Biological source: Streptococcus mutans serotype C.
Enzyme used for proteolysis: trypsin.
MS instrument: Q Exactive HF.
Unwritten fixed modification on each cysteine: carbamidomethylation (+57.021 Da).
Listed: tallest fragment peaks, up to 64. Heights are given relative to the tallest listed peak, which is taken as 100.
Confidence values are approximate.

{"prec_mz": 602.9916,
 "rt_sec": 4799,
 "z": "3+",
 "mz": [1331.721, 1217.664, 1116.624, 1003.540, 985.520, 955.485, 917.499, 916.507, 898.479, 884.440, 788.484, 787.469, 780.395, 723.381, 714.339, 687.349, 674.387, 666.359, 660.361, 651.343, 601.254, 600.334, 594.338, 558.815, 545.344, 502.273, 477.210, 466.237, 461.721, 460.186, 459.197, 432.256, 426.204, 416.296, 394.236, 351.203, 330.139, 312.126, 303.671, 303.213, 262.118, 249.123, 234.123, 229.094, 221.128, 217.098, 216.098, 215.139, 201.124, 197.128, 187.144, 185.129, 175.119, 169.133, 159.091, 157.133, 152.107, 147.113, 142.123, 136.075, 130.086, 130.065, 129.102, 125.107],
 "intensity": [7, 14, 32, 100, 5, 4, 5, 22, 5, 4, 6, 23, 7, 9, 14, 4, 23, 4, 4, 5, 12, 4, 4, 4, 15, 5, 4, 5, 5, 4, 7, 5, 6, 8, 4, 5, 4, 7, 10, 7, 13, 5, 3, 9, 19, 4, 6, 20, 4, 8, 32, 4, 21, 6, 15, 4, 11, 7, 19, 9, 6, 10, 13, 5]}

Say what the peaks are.
175.119 [y1+], 187.144 [a2+], 197.128 [b2-H2O+], 201.124 [int IS], 215.139 [b2+], 216.098 [int NT], 221.128 [int TF-CO], 229.094 [int NN], 234.123 [int FN-CO], 249.123 [int TF], 262.118 [int FN], 303.213 [y2+], 330.139 [int NNT], 394.236 [y6++], 416.296 [y3+], 477.210 [int TFNN], 502.273 [y8++], 545.344 [y4+], 558.815 [y9++], 600.334 [y10-H2O++], 666.359 [y11++], 674.387 [y5+], 723.381 [y12++], 787.469 [y6+], 916.507 [y7+], 985.520 [y8-H2O+], 1003.540 [y8+], 1116.624 [y9+], 1217.664 [y10+], 1331.721 [y11+]

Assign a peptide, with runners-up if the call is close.
LTFNNTISELEEIKR (near certain, 99%)

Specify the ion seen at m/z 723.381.
The ion at m/z 723.381 is y12++, corresponding to the last 12 residues (NNTISELEEIKR), charge 2+.

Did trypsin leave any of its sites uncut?
The chain stayed uncut after K14, which makes 1.